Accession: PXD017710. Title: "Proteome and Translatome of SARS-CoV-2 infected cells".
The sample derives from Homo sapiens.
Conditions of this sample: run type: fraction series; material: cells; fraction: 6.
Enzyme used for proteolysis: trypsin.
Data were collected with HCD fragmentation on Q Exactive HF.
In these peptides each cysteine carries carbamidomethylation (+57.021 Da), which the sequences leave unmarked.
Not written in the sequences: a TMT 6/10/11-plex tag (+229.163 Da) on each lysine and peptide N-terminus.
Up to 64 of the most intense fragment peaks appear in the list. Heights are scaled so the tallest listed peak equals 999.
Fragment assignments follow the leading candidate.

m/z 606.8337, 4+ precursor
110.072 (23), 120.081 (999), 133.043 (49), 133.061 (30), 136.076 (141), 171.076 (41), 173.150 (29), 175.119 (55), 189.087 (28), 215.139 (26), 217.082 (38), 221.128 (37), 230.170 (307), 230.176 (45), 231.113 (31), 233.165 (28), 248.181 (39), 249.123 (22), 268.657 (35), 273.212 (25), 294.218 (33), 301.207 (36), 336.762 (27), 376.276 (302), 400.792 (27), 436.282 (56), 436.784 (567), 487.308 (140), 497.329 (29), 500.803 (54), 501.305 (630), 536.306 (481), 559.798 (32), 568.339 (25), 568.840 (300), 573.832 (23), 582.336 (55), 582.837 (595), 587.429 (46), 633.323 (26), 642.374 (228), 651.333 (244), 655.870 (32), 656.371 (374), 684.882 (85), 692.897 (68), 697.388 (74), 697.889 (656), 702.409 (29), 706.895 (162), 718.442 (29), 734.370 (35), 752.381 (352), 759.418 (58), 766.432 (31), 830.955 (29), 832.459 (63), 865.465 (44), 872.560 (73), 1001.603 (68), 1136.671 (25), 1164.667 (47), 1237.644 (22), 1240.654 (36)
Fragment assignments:
m/z 120.081: imm(F)
m/z 697.889: b8-18^2+
m/z 501.305: b5^2+
m/z 582.837: b6^2+
m/z 436.784: b4^2+
m/z 536.306: y2
m/z 656.371: b7^2+
m/z 752.381: y4
m/z 230.170: intact tag
m/z 376.276: y1
m/z 651.333: y3
m/z 706.895: b8^2+
m/z 136.076: imm(Y)
m/z 872.560: b4
m/z 1001.603: b5
m/z 133.043: imm(C(cam))
m/z 1164.667: b6
m/z 587.429: b1
m/z 865.465: y5
m/z 217.082: int TD
m/z 221.128: int FT-28
m/z 734.370: y4-18
m/z 268.657: y2^2+
m/z 294.218: b1^2+
m/z 231.113: int FT-18
m/z 189.087: int TD-28
m/z 215.139: int IT
m/z 633.323: y3-18
m/z 1136.671: a6
m/z 573.832: b6-18^2+
m/z 249.123: int FT
Best candidate: KIGDEYFTFITDCK (firm, 99%)
Modified residues: only the fixed ones; Molecular formula: C103[13C]12H177N20[15N]3O31S; Calculated monoisotopic mass: 2423.3015 Da; Mass error: +1.7 ppm; Explained intensity: 78%; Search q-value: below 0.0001; Source protein: T-complex protein 1 subunit gamma (CCT3, P49368); Taxon: Homo sapiens; Observed mass: 2423.306 Da; Residues the ladder does not order: I2-D4